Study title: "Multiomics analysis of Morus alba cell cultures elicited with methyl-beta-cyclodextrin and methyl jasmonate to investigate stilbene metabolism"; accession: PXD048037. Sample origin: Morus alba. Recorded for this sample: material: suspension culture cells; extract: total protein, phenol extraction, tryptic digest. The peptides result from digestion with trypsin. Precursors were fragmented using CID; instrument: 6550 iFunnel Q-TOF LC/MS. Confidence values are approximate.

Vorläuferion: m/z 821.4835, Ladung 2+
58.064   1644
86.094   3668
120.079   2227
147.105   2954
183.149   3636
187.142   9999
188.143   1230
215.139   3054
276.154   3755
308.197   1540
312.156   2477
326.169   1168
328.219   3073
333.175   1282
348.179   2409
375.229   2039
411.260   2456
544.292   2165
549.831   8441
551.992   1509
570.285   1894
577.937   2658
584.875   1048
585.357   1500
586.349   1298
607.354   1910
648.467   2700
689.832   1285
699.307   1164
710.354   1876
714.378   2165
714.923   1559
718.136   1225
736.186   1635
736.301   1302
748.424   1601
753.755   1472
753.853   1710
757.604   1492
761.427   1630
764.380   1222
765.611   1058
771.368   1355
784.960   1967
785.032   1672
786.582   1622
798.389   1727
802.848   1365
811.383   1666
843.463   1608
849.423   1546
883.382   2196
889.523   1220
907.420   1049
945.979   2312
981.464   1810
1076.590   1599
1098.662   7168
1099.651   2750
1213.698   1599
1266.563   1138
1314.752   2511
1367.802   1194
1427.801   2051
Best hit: TLLTDPIFRPLVEK
How sure: 99%
PTMs: none | Elemental formula: C77H128N18O21 | Theoretical neutral mass: 1640.9501 Da | Mass error: +1.4 ppm | Share of listed intensity explained: 44% | Cleavages seen: 8 of 13
Ion assignments:
imm. L/I: 86.094
imm. F: 120.079
a2: 187.142
a2 M+1: 188.143
b2: 215.139
y2: 276.154
int(DPI): 326.169
b3: 328.219
y3: 375.229
b4-H2O: 411.260
b5: 544.292
y9 2+: 549.831
y5: 585.357
y10 2+: 607.354
b13 2+: 748.424
y9: 1098.662
y10: 1213.698
y11: 1314.752
y12: 1427.801